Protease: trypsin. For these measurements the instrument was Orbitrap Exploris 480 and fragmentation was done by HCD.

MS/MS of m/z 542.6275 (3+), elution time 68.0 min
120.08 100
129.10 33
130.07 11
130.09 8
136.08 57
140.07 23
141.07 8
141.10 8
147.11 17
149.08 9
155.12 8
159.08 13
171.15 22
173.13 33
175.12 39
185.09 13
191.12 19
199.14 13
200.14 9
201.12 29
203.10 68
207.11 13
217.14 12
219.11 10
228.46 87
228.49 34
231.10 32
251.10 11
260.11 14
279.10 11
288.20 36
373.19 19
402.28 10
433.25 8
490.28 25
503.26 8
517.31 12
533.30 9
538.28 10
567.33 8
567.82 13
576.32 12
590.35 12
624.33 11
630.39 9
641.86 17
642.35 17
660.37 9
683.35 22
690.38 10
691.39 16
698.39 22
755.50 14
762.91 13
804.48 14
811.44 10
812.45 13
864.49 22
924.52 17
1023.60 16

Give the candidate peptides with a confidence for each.
* TELMQVLKDLNHGK - high, 99%

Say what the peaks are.
y1-H2O 129.10, y1-NH3 130.09, y1 147.11, a2 203.10, b2 231.10, LMQ internal 373.19, y10-H2O++ 567.33, y10-NH3++ 567.82, y10++ 576.32, y11++ 641.86, y6 683.35, y12++ 698.39, y13++ 762.91, y7 811.44, y8 924.52, y9 1023.60

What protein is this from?
ATP-binding cassette sub-family D member 3 (ABCD3, P28288), residues 392 to 405.

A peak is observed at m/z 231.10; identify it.
mz=231.10; ion=b2; description=the first 2 residues (TE), charge 1+

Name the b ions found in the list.
b2.

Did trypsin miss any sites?
Uncut after K8; total 1.